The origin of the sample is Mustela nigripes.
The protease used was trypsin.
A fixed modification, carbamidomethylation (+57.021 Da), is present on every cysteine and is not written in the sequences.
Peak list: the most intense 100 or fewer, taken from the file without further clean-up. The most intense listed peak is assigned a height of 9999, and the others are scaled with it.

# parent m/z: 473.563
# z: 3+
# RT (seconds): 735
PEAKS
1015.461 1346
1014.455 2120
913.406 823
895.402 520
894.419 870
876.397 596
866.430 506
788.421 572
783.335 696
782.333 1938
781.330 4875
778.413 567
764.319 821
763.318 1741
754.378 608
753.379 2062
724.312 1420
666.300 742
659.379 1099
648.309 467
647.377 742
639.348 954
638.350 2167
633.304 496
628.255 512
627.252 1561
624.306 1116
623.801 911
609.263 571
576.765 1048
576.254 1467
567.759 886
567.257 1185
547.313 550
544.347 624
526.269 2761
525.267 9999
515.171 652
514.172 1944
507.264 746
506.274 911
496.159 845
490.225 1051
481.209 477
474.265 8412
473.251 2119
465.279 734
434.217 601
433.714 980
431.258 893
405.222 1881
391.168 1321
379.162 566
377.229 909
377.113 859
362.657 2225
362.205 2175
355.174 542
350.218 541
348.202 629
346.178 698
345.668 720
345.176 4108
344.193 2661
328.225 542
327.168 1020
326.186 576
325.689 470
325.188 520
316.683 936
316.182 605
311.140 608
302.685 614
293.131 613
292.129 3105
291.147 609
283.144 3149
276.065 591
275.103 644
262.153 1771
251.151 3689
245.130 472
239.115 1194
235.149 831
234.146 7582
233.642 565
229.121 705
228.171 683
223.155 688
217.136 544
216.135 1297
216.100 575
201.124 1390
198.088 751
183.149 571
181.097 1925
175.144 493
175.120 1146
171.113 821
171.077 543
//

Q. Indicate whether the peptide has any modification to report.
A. Modifications to report: none.

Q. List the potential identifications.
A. GPLHTCDIYQSK
Match probability: 99%
Other contenders: none close

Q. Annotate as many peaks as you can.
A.
m/z 525.267: y4
m/z 234.146: y2
m/z 781.330: b7
m/z 345.176: y3-NH3
m/z 251.151: int. LH
m/z 292.129: int. YQ
m/z 526.269: y4 M+1
m/z 344.193: y3-H2O
m/z 362.205: y3
m/z 638.350: y5
m/z 1014.455: y8
m/z 753.379: y6
m/z 514.172: int. HTCD
m/z 782.333: b7 M+1
m/z 405.222: b4
m/z 763.318: b7-H2O
m/z 576.254: y9²⁺
m/z 724.312: int. PLHTCD
m/z 1015.461: y8 M+1
m/z 391.168: b7²⁺
m/z 216.135: y2-H2O
m/z 239.115: int. HT
m/z 567.257: y9-H2O²⁺
m/z 624.306: y10-H2O²⁺ M+1
m/z 639.348: y5 M+1
m/z 506.274: b5
m/z 623.801: y10-H2O²⁺
m/z 377.229: a4
m/z 567.759: y9-H2O²⁺ M+1
m/z 894.419: b8
m/z 377.113: int. TCD
m/z 235.149: y2 M+1
m/z 913.406: y7
m/z 764.319: b7-H2O M+1
m/z 198.088: int. QS-H2O
m/z 507.264: y4-H2O
m/z 666.300: b6
m/z 346.178: y3-NH3 M+1
m/z 783.335: b7 M+2
m/z 223.155: int. LH-CO
m/z 515.171: int. HTCD M+1
m/z 348.202: int. PLH
m/z 293.131: int. YQ M+1
m/z 754.378: y6 M+1
m/z 876.397: b8-H2O
m/z 276.065: int. CD
m/z 216.100: int. QS
m/z 379.162: int. YQS
m/z 895.402: y7-H2O